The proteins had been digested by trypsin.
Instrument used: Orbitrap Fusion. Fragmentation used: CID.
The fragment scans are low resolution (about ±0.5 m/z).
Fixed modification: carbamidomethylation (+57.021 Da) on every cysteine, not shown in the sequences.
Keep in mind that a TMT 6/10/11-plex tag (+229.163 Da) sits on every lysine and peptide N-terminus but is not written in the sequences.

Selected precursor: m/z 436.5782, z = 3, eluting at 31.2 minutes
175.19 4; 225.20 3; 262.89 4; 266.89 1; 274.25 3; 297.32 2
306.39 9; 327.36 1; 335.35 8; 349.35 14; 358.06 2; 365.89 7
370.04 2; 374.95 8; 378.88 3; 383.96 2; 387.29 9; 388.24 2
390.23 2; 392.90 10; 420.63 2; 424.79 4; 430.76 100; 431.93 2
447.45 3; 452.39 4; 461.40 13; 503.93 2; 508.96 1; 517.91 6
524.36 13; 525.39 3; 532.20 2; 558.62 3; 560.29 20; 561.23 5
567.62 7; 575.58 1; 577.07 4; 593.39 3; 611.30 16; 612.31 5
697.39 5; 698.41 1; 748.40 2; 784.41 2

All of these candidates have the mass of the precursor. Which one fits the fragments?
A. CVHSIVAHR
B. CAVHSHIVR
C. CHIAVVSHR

Answer: B

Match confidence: near certain, 99%
Fragment assignments: 175.19 -> y1; 274.25 -> y2; 387.29 -> y3; 524.36 -> y4; 262.89 -> y4++; 611.30 -> y5; 306.39 -> y5++; 748.40 -> y6; 374.95 -> y6++; 390.23 -> b1; 560.29 -> b3; 697.39 -> b4; 349.35 -> b4++; 784.41 -> b5; 392.90 -> b5++; 517.91 -> b7++; 593.39 -> y5-H2O; 452.39 -> b6-H2O++; 461.40 -> b6++ or b2; 430.76 -> precursor-H2O+++; 388.24 -> y3 M+1; 525.39 -> y4 M+1; 561.23 -> b3 M+1; 612.31 -> y5 M+1; 698.41 -> b4 M+1